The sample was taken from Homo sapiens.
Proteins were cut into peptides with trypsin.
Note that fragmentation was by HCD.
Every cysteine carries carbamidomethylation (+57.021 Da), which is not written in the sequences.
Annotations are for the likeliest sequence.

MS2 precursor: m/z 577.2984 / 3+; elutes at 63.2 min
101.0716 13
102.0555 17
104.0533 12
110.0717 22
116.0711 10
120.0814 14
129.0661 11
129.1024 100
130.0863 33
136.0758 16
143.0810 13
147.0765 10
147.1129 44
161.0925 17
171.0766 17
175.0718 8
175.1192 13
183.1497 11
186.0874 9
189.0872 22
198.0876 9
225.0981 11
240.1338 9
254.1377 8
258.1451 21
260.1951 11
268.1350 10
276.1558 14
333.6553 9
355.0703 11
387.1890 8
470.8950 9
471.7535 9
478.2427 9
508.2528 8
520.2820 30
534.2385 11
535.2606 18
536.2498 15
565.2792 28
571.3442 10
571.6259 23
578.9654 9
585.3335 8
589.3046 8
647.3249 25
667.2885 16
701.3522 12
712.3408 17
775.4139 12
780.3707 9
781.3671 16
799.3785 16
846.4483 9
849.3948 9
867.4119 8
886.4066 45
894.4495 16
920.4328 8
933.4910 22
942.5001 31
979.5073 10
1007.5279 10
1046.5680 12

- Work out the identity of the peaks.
  147.1129 is y1 +K | 276.1558 is y2 +E | 534.2385 is y4 +EE | 647.3249 is y5 +L | 775.4139 is y6 +K | 846.4483 is y7 +A | 933.4910 is y8 +S | 1046.5680 is y9 +L | 589.3046 is y10++ +M | 701.3522 is y12++ +SH | 478.2427 is b9++ | 129.1024 is y1-H2O | 130.0863 is y1-NH3 | 258.1451 is y2-H2O | 387.1890 is y3-H2O | 198.0876 is b2-H2O | 535.2606 is b5-H2O | 536.2498 is b5-NH3 | 268.1350 is b5-H2O++ | 667.2885 is b6-NH3 | 333.6553 is b6-H2O++ | 780.3707 is b7-NH3 | 867.4119 is b8-NH3 | 101.0716 is a1 | 571.6259 is precursor-NH3+++ | 102.0555 is imm. E | 104.0533 is imm. M | 110.0717 is imm. H

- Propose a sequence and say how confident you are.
  QSLSHMLSAKLEEEK - firm

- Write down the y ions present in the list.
  y1, y2, y4, y5, y6, y7, y8, y9, y10 and y12.